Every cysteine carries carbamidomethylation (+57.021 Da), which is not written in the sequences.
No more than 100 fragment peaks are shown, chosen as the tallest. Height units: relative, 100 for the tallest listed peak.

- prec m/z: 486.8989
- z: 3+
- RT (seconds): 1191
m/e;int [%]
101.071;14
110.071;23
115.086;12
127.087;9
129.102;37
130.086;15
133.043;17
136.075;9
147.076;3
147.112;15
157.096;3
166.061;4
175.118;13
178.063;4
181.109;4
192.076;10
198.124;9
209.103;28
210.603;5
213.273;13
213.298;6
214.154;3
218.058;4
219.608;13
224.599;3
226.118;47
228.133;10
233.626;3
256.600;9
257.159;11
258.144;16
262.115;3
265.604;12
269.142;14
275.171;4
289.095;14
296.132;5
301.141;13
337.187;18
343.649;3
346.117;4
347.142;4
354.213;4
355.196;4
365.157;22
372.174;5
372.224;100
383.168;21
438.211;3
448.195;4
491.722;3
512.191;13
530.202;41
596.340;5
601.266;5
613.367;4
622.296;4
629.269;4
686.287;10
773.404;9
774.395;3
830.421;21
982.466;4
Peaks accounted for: 101.071 = imm. Q; 110.071 = imm. H; 129.102 = y1-H2O; 130.086 = y1-NH3; 133.043 = imm. C(cam); 147.112 = y1; 157.096 = int VG; 181.109 = a2; 198.124 = int PQ-CO; 209.103 = b2; 218.058 = int GC; 226.118 = int PQ; 256.600 = b5-H2O++; 257.159 = y2-H2O; 258.144 = y2-NH3; 265.604 = b5++; 275.171 = y2; 289.095 = int CQ; 296.132 = b3; 343.649 = b7++; 346.117 = int GCQ; 354.213 = y3-H2O; 355.196 = y3-NH3; 365.157 = b4-H2O; 372.224 = y3; 383.168 = b4; 512.191 = b5-H2O; 530.202 = b5; 596.340 = y5-NH3; 613.367 = y5; 622.296 = b7-CH4SO; 629.269 = b6; 686.287 = b7; 773.404 = y6; 830.421 = y7
Call: AHSSM(ox)VGCQLPQK
Est. probability: 0.99
Lower-ranked matches: none found
Modified residues: oxidation on M5 | Theoretical neutral mass: 1457.6755 Da | Error: -0.4 ppm | Backbone bonds with an ion: 10 of 12 | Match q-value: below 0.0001 | Protein match: Phosphoglycerate kinase (DPMN_103136, A0A9D4H9A4) | Stretches of unproven order: A1-H2, Q9-L10

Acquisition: Taxonomy: Dreissena polymorpha. The peptides result from digestion with trypsin. Data acquired on Q Exactive.